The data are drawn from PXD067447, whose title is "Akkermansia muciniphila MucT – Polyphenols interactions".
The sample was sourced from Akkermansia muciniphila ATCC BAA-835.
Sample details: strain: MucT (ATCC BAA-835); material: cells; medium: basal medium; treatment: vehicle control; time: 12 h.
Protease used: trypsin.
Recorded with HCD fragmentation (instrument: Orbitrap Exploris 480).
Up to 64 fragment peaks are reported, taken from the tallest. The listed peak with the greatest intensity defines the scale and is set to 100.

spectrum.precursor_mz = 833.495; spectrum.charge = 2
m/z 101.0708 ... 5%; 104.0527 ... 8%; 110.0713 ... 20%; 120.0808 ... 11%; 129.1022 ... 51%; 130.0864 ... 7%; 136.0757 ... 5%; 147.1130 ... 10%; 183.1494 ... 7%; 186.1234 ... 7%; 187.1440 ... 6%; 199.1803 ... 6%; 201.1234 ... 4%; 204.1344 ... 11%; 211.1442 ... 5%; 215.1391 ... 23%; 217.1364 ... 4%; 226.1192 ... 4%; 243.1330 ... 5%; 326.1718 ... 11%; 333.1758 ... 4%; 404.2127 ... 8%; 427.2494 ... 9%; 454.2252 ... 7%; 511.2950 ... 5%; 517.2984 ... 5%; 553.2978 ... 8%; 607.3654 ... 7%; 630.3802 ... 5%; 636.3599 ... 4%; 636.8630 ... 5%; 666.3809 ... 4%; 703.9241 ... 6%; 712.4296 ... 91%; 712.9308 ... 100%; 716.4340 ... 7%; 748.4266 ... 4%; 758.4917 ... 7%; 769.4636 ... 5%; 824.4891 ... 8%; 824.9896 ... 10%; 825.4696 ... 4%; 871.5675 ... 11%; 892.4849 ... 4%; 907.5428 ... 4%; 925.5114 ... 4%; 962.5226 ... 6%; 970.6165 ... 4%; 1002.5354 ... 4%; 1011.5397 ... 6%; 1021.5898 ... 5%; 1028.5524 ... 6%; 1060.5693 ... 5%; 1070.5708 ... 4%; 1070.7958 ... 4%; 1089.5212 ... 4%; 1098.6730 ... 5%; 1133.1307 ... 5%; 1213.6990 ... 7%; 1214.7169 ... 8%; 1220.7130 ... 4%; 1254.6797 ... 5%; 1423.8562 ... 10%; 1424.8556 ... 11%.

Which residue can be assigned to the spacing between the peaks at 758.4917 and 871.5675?
The step is 113.0758; leucine or isoleucine (L/I) has residue mass 113.0841 and matches it.

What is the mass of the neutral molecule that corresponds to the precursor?
1664.975 Da. Working: subtract the proton mass 1.00728 from the m/z, then multiply by 2.

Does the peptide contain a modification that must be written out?
Modifications to report: none.

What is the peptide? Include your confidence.
EIPLDQVLKILAEGK 99%

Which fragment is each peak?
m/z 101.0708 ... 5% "imm(Q)"; 104.0527 ... 8% "none"; 110.0713 ... 20% "none"; 120.0808 ... 11% "none"; 129.1022 ... 51% "y1-H2O"; 130.0864 ... 7% "y1-NH3"; 136.0757 ... 5% "none"; 147.1130 ... 10% "y1"; 183.1494 ... 7% "none"; 186.1234 ... 7% "y2-H2O"; 187.1440 ... 6% "none"; 199.1803 ... 6% "none"; 201.1234 ... 4% "none"; 204.1344 ... 11% "y2"; 211.1442 ... 5% "none"; 215.1391 ... 23% "a2"; 217.1364 ... 4% "none"; 226.1192 ... 4% "none"; 243.1330 ... 5% "b2"; 326.1718 ... 11% "internal-PLD"; 333.1758 ... 4% "y3"; 404.2127 ... 8% "y4"; 427.2494 ... 9% "none"; 454.2252 ... 7% "none"; 511.2950 ... 5% "none"; 517.2984 ... 5% "y5"; 553.2978 ... 8% "internal-PLDQV"; 607.3654 ... 7% "y11++"; 630.3802 ... 5% "y6"; 636.3599 ... 4% "none"; 636.8630 ... 5% "none"; 666.3809 ... 4% "internal-PLDQVL"; 703.9241 ... 6% "y13-NH3++"; 712.4296 ... 91% "y13++"; 712.9308 ... 100% "y13++ isotope"; 716.4340 ... 7% "none"; 748.4266 ... 4% "none"; 758.4917 ... 7% "y7"; 769.4636 ... 5% "none"; 824.4891 ... 8% "p-H2O++"; 824.9896 ... 10% "p-NH3++"; 825.4696 ... 4% "none"; 871.5675 ... 11% "y8"; 892.4849 ... 4% "none"; 907.5428 ... 4% "none"; 925.5114 ... 4% "none"; 962.5226 ... 6% "none"; 970.6165 ... 4% "y9"; 1002.5354 ... 4% "none"; 1011.5397 ... 6% "none"; 1021.5898 ... 5% "none"; 1028.5524 ... 6% "none"; 1060.5693 ... 5% "none"; 1070.5708 ... 4% "none"; 1070.7958 ... 4% "none"; 1089.5212 ... 4% "none"; 1098.6730 ... 5% "y10"; 1133.1307 ... 5% "none"; 1213.6990 ... 7% "y11"; 1214.7169 ... 8% "none"; 1220.7130 ... 4% "none"; 1254.6797 ... 5% "none"; 1423.8562 ... 10% "y13"; 1424.8556 ... 11% "y13 isotope".

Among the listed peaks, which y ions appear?
y1, y2, y3, y4, y5, y6, y7, y8, y9, y10, y11 and y13.